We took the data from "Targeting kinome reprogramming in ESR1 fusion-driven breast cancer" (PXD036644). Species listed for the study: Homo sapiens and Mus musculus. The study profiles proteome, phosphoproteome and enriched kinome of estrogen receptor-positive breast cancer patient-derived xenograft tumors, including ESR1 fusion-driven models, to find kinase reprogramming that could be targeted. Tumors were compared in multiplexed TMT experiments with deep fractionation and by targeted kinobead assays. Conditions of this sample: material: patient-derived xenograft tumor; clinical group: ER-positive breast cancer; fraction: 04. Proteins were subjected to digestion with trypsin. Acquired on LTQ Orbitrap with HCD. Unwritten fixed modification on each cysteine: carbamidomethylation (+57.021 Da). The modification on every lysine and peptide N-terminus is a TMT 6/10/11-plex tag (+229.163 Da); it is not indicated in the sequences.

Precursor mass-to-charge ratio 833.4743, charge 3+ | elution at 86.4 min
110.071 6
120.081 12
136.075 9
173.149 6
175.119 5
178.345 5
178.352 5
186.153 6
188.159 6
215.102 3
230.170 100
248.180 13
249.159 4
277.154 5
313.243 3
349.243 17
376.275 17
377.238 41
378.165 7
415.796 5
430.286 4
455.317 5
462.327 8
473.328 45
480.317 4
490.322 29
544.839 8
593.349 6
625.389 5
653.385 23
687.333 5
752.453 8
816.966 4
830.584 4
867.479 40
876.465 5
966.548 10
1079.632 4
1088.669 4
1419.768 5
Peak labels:
Imm-F: 120.081
Imm-Y: 136.075
int(VD): 215.102
intact tag: 230.170
int(IY-CO): 249.159
int(IY): 277.154
a_1: 349.243
y_1: 376.275
b_1: 377.238
int(YVD): 378.165
y_3^2: 415.796
y_2-H2O: 455.317
a_2: 462.327
y_2: 473.328
y_4^2: 480.317
b_2: 490.322
y_5^2: 544.839
y_6-H2O^2: 593.349
a_3: 625.389
b_3: 653.385
b_4: 752.453
y_3: 830.584
b_5: 867.479
b_6: 966.548
b_7: 1079.632
y_5: 1088.669
y_8: 1419.768
Rank 1: FIYVDVLSEDEEKPK (fairly high, 90%)
Chemical formula: C107[13C]12H187N20[15N]3O34
Monoisotopic mass: 2497.3924 Da
Precursor error: +3.5 ppm
Explained intensity: 86%
Cleavages seen: 12 of 14
Organism: Homo sapiens
Precursor neutral mass: 2497.401 Da